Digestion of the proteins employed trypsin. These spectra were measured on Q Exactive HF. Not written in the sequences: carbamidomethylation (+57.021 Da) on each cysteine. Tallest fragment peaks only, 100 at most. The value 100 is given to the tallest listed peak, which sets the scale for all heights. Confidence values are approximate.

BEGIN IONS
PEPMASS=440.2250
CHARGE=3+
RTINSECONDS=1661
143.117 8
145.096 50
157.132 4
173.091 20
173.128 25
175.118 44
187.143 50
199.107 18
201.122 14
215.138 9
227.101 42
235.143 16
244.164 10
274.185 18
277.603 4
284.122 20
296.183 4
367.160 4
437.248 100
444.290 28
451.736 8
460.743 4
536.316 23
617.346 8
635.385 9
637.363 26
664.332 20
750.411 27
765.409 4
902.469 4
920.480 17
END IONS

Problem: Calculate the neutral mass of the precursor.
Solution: 1317.653 Da [(m/z − 1.00728) × 3].

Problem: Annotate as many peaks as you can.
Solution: 175.118 (y(1)) | 274.185 (y(2)) | 437.248 (y(3)) | 536.316 (y(4)) | 637.363 (y(5)) | 920.480 (y(8)) | 460.743 (y(8)²⁺) | 173.091 (b(2)) | 902.469 (y(8)-H2O) | 451.736 (y(8)-H2O²⁺) | 145.096 (a(2)) | 173.128 (internal TV-CO) | 199.107 (internal PE-CO) | 201.122 (internal TV) | 227.101 (internal PE) | 284.122 (internal EPG)

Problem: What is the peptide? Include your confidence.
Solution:
#1 TAPEPGETVYVR | high